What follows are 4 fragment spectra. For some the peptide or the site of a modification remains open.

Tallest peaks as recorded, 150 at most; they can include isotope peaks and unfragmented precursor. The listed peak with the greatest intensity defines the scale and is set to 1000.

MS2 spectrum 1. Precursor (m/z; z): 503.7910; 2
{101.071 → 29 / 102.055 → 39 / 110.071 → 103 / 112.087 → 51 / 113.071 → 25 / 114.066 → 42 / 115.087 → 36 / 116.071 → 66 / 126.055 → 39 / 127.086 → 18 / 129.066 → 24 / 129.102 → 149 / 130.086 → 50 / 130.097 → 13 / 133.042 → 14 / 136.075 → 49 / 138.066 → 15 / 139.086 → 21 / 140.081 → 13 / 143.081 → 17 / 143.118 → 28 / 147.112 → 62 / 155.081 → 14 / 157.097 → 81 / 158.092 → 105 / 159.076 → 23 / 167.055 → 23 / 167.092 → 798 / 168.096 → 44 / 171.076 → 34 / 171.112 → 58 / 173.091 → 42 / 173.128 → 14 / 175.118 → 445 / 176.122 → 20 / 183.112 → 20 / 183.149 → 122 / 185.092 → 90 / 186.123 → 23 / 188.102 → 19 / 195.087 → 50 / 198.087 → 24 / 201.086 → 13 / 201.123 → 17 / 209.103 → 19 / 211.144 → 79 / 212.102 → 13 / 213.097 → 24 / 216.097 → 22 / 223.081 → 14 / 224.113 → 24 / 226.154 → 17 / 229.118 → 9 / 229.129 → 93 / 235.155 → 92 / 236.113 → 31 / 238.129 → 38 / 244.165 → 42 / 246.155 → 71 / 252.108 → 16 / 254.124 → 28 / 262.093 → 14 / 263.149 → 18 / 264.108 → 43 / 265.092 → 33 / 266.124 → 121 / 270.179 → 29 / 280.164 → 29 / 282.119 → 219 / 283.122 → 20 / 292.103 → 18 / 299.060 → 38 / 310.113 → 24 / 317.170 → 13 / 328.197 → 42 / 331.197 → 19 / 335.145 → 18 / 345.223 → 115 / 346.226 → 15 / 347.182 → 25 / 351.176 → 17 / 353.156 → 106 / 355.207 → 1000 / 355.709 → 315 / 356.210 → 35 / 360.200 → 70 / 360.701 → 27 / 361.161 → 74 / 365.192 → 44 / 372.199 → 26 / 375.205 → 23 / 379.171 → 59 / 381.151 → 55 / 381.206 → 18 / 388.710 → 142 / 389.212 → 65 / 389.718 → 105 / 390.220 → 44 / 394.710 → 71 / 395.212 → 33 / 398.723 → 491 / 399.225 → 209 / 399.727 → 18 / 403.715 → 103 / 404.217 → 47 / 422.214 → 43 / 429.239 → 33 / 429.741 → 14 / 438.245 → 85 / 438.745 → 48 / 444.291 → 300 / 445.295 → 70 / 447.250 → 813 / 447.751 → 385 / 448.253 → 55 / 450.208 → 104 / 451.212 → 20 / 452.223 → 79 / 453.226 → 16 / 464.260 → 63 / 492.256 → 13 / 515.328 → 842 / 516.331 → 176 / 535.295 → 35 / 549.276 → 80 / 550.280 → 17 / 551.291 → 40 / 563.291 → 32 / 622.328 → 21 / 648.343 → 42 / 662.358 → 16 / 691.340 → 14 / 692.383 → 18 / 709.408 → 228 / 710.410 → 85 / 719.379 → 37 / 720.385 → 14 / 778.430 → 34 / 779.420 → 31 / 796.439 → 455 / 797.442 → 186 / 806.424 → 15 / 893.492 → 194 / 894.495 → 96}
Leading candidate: IPSH[+57.0215]AVVAR [90%]
Modifications: carbamidomethylation on H4; Theoretical neutral mass: 1005.5720 Da; Stretches of unproven order: none
Marked peaks: y_1 +R (175.118), y_2 +A (246.155), y_3 +V (345.223), y_4 +V (444.291), y_5 +A (515.328), y_6 +H[+57.0215] (709.408), y_6++ (355.207), y_7 +S (796.439), y_7++ (398.723), y_8 +P (893.492), y_8++ (447.250), b_2 +IP (211.144), b_4 +SH[+57.0215] (492.256), b_5 +A (563.291), b_6 +V (662.358), y_1-NH3 (158.092), y_2-NH3 (229.129), y_3-NH3 (328.197), y_6-NH3 (692.383), y_7-H2O (778.430), y_7-NH3 (779.420), y_8-H2O++ (438.245), b_3-H2O (280.164), a_2 (183.149), a_3 (270.179), a_4 (464.260), a_5 (535.295), int AV-CO (143.118), int PS-CO (157.097), int AV (171.112), int PS (185.092), int H[+57.0215]A-CO (238.129), int SH[+57.0215]-CO (254.124), int SH[+57.0215]-H2O (264.108), int H[+57.0215]A (266.124), int SH[+57.0215] (282.119), int SH[+57.0215]A-H2O (335.145), int SH[+57.0215]A (353.156), int PSH[+57.0215]-H2O (361.161), int H[+57.0215]AV (365.192), int PSH[+57.0215] (379.171), int PSH[+57.0215]A (450.208), int SH[+57.0215]AV (452.223), int PSH[+57.0215]AV (549.276), int PSH[+57.0215]AVV (648.343), imm(H) (110.071), imm(R-NH3) (112.087), y_1 isotope (176.122), int SH[+57.0215] isotope (283.122), y_3 isotope (346.226), y_6++ isotope (355.709), y_6++ 2nd isotope (356.210), y_7++ isotope (399.225), y_7++ 2nd isotope (399.727), y_8-H2O++ isotope (438.745), y_4 isotope (445.295), y_8++ isotope (447.751), y_8++ 2nd isotope (448.253), int PSH[+57.0215]A isotope (451.212), int SH[+57.0215]AV isotope (453.226), y_5 isotope (516.331), int PSH[+57.0215]AV isotope (550.280), y_6 isotope (710.410), y_7 isotope (797.442), y_8 isotope (894.495)

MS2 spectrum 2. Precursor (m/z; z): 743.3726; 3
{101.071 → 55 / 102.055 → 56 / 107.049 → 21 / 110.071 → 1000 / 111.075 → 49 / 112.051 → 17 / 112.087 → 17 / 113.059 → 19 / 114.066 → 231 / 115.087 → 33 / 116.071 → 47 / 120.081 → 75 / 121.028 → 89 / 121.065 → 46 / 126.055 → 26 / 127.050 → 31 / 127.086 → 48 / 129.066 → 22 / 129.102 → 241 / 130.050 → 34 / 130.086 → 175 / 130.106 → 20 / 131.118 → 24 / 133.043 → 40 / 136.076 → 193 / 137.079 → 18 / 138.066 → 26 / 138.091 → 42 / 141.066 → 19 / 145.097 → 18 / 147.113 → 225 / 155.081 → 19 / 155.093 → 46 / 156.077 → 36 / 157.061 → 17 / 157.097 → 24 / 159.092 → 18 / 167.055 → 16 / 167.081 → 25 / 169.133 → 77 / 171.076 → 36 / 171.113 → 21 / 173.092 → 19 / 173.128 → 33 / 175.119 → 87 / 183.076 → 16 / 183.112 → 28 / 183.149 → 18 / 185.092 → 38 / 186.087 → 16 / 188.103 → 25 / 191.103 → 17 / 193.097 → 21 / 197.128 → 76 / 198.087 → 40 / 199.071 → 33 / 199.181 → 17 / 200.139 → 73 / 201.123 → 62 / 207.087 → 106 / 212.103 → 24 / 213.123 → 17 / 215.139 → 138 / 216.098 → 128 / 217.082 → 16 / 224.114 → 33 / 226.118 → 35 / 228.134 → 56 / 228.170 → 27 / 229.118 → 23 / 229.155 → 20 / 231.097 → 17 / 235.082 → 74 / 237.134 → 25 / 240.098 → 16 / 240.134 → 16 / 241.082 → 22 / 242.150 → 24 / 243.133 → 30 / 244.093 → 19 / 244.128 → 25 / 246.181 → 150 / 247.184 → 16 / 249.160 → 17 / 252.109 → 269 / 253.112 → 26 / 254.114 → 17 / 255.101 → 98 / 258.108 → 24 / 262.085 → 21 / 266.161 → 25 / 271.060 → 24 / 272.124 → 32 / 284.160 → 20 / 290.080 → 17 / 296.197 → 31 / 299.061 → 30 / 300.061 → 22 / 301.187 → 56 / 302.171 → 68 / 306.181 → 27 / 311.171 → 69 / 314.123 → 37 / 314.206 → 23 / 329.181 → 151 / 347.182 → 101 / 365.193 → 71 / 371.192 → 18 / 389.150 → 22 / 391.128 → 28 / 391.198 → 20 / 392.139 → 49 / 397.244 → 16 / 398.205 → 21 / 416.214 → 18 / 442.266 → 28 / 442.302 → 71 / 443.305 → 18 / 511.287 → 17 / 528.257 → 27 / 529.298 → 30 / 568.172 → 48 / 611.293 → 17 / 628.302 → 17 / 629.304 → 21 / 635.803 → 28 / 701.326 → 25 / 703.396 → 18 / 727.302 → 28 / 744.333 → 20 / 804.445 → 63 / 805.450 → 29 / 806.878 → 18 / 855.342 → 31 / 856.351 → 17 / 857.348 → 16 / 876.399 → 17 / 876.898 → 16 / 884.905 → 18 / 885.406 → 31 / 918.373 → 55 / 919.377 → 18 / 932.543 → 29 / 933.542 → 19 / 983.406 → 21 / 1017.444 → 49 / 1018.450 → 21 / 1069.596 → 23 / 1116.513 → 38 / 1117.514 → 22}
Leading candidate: HNLYTC[+57.0215]EVVHK[+43.0058]TSSSPVVK [40%]
Marked peaks: y_1 +K (147.113), y_2 +V (246.181), y_3++ +V (173.128), y_4 +P (442.302), y_7 +SSS (703.396), y_8 +T (804.445), b_2 +HN (252.109), b_3 +L (365.193), b_4 +Y (528.257), b_5 +T (629.304), b_7 +C[+57.0215]E (918.373), b_8 +V (1017.444), b_9 +V (1116.513), b_13++ (806.878), y_1-H2O (129.102), y_1-NH3 (130.086), y_2-H2O (228.170), y_2-NH3 (229.155), b_2-NH3 (235.082), b_3-H2O (347.182), b_5-H2O (611.293), b_15-H2O++ (884.905), b_15-NH3++ (885.406), a_2 (224.114), int SP-CO (157.097), int SP-H2O (167.081), int PV-CO (169.133), int SP (185.092), int PV (197.128), int NL-CO (200.139), int EV-CO (201.123), int NL (228.134), int EV (229.118), int VH (237.134), int SSP-H2O (254.114), int TC[+57.0215] (262.085), int SSP (272.124), int SPV (284.160), int C[+57.0215]E (290.080), int PVV (296.197), int SSPV (371.192), int C[+57.0215]EV (389.150), int TC[+57.0215]E (391.128), int NLY (391.198), imm(E) (102.055), imm(H) (110.071), imm(C(cam)) (133.043), imm(Y) (136.076), imm(H) isotope (111.075), y_1-H2O isotope (130.106), imm(Y) isotope (137.079), y_2 isotope (247.184), b_2 isotope (253.112), y_4 isotope (443.305), y_8 isotope (805.450), b_7 isotope (919.377), b_8 isotope (1018.450), b_9 isotope (1117.514)

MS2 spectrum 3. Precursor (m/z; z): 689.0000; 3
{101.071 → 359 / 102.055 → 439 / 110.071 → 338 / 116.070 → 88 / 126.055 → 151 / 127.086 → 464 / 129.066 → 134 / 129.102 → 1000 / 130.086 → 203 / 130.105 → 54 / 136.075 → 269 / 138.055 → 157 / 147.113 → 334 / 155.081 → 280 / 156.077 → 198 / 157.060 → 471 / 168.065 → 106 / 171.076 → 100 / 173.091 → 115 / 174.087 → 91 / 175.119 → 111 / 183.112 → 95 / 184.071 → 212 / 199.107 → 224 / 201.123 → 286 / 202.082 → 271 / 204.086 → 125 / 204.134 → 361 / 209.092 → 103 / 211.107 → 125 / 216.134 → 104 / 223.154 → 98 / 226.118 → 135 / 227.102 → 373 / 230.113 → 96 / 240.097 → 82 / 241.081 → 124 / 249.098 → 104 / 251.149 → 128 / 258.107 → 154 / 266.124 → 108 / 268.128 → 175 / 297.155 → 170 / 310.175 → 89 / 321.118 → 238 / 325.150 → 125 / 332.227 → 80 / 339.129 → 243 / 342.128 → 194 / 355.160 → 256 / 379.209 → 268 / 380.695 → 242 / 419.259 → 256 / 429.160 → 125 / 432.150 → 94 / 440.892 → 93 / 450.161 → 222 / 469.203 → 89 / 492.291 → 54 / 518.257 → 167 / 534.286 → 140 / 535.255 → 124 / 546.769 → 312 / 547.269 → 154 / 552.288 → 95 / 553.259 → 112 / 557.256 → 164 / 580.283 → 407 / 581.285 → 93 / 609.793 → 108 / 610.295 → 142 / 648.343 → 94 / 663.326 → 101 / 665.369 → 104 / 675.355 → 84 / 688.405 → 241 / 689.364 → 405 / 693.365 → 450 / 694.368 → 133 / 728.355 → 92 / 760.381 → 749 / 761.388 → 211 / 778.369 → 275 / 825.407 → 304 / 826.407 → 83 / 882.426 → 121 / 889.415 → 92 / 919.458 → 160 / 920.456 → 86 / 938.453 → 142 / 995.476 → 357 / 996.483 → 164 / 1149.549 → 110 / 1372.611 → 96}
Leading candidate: [+57.0215]-GSIQHLPEQEEPEDSKGK [70%]
Marked peaks: y_1 +K (147.113), y_2 +G (204.134), y_3 +K (332.227), y_4 +S (419.259), y_5 +D (534.286), y_6 +E (663.326), y_7 +P (760.381), y_7++ (380.695), y_8 +E (889.415), y_12 (1372.611), b_2 +[+57.0215]-GS (202.082), b_5 +IQH (580.283), b_6 +L (693.365), b_8 +PE (919.458), y_1-H2O (129.102), y_1-NH3 (130.086), b_2-H2O (184.071), b_3-H2O (297.155), b_6-H2O (675.355), a_2 (174.087), a_5 (552.288), a_6 (665.369), int PED (342.128), int PEQ (355.160), int IQH (379.209), int PEDS (429.160), int IQHL (492.291), int PEDSK (557.256), imm(Q) (101.071), imm(E) (102.055), imm(H) (110.071), y_1-H2O isotope (130.105), b_5 isotope (581.285), b_6 isotope (694.368), y_7 isotope (761.388), b_8 isotope (920.456)

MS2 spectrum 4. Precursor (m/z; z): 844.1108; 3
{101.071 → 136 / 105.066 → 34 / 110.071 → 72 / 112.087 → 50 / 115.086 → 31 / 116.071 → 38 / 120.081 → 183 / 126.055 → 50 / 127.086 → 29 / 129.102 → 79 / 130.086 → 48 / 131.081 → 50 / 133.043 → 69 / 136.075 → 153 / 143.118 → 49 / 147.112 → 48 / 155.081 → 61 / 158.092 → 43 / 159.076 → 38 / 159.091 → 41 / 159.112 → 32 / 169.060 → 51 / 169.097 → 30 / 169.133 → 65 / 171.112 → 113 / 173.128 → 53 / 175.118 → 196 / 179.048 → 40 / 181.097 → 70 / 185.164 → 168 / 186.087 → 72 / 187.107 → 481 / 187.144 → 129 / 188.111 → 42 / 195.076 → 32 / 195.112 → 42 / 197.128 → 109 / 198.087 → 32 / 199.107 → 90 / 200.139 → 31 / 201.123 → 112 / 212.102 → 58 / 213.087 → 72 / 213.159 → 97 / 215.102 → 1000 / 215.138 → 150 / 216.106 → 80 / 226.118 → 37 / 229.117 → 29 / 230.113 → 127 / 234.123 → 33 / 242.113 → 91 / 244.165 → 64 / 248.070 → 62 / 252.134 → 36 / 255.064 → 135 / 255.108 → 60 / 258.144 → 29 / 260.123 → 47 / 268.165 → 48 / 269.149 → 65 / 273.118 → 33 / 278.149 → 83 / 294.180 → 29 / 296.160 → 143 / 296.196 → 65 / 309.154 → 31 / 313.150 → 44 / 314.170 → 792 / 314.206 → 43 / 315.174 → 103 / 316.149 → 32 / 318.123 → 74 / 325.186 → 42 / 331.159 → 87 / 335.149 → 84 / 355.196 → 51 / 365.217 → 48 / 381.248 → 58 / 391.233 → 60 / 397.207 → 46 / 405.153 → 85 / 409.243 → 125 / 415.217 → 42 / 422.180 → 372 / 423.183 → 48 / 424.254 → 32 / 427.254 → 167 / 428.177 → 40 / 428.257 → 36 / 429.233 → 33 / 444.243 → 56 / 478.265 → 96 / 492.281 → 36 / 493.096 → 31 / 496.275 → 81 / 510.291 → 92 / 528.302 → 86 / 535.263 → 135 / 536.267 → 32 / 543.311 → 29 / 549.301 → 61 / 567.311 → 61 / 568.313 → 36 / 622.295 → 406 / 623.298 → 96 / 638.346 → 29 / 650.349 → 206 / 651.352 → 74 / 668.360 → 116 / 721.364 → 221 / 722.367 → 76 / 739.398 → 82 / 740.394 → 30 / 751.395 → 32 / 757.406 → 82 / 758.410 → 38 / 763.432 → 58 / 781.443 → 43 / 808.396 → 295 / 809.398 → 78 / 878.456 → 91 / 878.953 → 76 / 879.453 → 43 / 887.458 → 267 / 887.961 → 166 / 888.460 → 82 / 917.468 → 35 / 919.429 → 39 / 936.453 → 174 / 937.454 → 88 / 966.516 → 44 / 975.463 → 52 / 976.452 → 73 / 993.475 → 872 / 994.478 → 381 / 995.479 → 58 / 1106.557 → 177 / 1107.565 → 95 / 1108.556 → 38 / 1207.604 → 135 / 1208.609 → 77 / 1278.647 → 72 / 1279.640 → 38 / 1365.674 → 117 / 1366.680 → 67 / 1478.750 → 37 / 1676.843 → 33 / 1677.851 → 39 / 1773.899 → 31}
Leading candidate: DVVLTQTPPTLSATIGQSVSISC[+57.0215]R [99%]
Modifications: carbamidomethylation on C23; Theoretical neutral mass: 2529.3109 Da; Termini: one end was not made by the enzyme; Stretches of unproven order: D1-V2, Q6-T7, P9-T10
Marked peaks: y_1 +R (175.118), y_2 +C[+57.0215] (335.149), y_3 +S (422.180), y_4 +I (535.263), y_5 +S (622.295), y_6 +V (721.364), y_7 +S (808.396), y_8 +Q (936.453), y_9 +G (993.475), y_10 +I (1106.557), y_11 +T (1207.604), y_12 +A (1278.647), y_13 +S (1365.674), y_14 +L (1478.750), y_16 +PT (1676.843), y_17 +P (1773.899), y_17++ (887.458), b_2 +DV (215.102), b_3 +V (314.170), b_4 +L (427.254), b_5 +T (528.302), b_7 +QT (757.406), y_1-NH3 (158.092), y_2-NH3 (318.123), y_3-NH3 (405.153), y_8-NH3 (919.429), y_9-H2O (975.463), y_9-NH3 (976.452), y_17-H2O++ (878.456), b_3-H2O (296.160), b_4-H2O (409.243), b_5-H2O (510.291), b_6-H2O (638.346), b_7-H2O (739.398), a_2 (187.107), int SA-CO (131.081), int IG-CO (143.118), int SA (159.076), int IG (171.112), int LS-CO (173.128), int TP-H2O (181.097), int VL-CO (185.164), int GQ (186.087), int LT-CO (187.144), int PP (195.112), int LT-H2O (197.128), int TP (199.107), int LS (201.123), int TQ-H2O (212.102), int VL (213.159), int LT (215.138), int TQ (230.113), int SAT-H2O (242.113), int SC[+57.0215] (248.070), int GQS-H2O (255.108), int SAT (260.123), int GQS (273.118), int VLT-H2O (296.196), int TQT-H2O (313.150), int VLT (314.206), int TQT (331.159), int TPPT (397.207), int LTQT (444.243), int PPTLS (496.275), int PPTLSA (567.311), imm(Q) (101.071), imm(R-NH3) (112.087), imm(C(cam)) (133.043), a_2 isotope (188.111), b_2 isotope (216.106), b_3 isotope (315.174), y_3 isotope (423.183), b_4 isotope (428.257), y_4 isotope (536.267), int PPTLSA isotope (568.313), y_5 isotope (623.298), y_6 isotope (722.367), b_7 isotope (758.410), y_7 isotope (809.398), y_17-H2O++ isotope (878.953), y_17-H2O++ 2nd isotope (879.453), y_17++ isotope (887.961), y_17++ 2nd isotope (888.460), y_8 isotope (937.454), y_9 isotope (994.478), y_9 2nd isotope (995.479), y_10 isotope (1107.565), y_11 isotope (1208.609), y_12 isotope (1279.640), y_13 isotope (1366.680), y_16 isotope (1677.851)

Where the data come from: Material from Rattus norvegicus was analysed. The study defines the protein composition of scent marks deposited by female rats and compares it with voided urine and clitoral gland extracts to identify the tissue origin of scent proteins. Samples come from Brown Norway and Wistar Han laboratory females and from wild-caught females, and were analysed by label-free quantitative proteomics. Protease: trypsin.